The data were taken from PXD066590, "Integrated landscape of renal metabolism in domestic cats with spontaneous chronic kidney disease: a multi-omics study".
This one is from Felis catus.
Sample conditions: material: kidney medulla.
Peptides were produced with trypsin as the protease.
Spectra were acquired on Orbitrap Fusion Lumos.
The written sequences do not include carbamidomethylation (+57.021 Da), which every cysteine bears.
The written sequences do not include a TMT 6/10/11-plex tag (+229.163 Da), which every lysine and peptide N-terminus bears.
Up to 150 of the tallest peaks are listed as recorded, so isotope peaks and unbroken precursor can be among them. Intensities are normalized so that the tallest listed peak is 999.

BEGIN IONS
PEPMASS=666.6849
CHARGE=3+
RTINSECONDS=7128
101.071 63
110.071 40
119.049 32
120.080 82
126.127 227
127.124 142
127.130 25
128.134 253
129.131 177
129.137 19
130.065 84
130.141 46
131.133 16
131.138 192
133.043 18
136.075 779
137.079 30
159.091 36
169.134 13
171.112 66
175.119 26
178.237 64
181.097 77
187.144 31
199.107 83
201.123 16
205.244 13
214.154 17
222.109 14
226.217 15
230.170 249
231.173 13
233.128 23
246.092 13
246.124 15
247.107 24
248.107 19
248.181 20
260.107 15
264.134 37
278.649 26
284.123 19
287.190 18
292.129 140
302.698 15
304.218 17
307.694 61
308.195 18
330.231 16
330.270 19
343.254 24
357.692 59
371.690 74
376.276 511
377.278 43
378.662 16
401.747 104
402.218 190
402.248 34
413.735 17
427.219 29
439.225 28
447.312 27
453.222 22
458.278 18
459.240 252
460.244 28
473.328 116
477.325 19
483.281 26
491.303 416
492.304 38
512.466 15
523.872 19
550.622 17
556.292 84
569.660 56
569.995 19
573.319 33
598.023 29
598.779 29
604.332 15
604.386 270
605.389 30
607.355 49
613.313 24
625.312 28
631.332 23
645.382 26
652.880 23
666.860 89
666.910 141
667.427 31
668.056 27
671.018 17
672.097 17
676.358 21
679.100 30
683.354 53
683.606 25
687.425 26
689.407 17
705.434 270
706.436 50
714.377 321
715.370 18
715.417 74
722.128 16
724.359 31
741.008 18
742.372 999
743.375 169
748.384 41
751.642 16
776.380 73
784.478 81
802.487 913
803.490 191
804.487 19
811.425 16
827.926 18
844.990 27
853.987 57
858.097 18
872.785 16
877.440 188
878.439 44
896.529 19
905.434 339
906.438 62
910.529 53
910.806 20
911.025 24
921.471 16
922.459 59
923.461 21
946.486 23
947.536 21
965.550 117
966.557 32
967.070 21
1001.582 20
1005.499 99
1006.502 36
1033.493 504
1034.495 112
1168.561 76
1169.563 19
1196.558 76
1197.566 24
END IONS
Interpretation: GDGPWYQYPTIDK [very high, 99%]
Elemental formula: C88[13C]8H138N18[15N]2O26; Precursor error: +1.4 ppm; Share of listed intensity explained: 78%; Bonds covered: 12 of 12; Neutral mass: 1997.033 Da; Residues whose order the peaks leave open: none
Assigned peaks:
| m/z | ion |
|---|---|
| 101.071 | imm. Q |
| 126.127 | reporter |
| 127.124 | reporter |
| 127.130 | reporter |
| 128.134 | reporter |
| 129.131 | reporter |
| 129.137 | reporter |
| 130.141 | reporter |
| 131.133 | reporter |
| 131.138 | reporter |
| 136.075 | imm. Y |
| 137.079 | imm. Y isotope |
| 159.091 | imm. W |
| 171.112 | internal PT-CO |
| 181.097 | internal PT-H2O |
| 199.107 | internal PT |
| 230.170 | whole tag |
| 231.173 | whole tag isotope |
| 264.134 | internal YQ-CO |
| 287.190 | b1 |
| 292.129 | internal YQ |
| 302.698 | y3 2+ |
| 376.276 | y1 |
| 377.278 | y1 isotope |
| 401.747 | y5 2+ |
| 402.218 | b2 |
| 402.248 | y5 2+ isotope |
| 427.219 | internal PTID |
| 459.240 | b3 |
| 460.244 | b3 isotope |
| 483.281 | y6 2+ |
| 491.303 | y2 |
| 492.304 | y2 isotope |
| 556.292 | b4 |
| 604.386 | y3 |
| 605.389 | y3 isotope |
| 687.425 | y4-H2O |
| 705.434 | y4 |
| 706.436 | y4 isotope |
| 714.377 | a5 |
| 724.359 | b5-H2O |
| 742.372 | b5 |
| 743.375 | b5 isotope |
| 784.478 | y5-H2O |
| 802.487 | y5 |
| 803.490 | y5 isotope |
| 804.487 | y5 2nd isotope |
| 877.440 | a6 |
| 878.439 | a6 isotope |
| 905.434 | b6 |
| 906.438 | b6 isotope |
| 947.536 | y6-H2O |
| 965.550 | y6 |
| 966.557 | y6 isotope |
| 1005.499 | a7 |
| 1006.502 | a7 isotope |
| 1033.493 | b7 |
| 1034.495 | b7 isotope |
| 1168.561 | a8 |
| 1169.563 | a8 isotope |
| 1196.558 | b8 |
| 1197.566 | b8 isotope |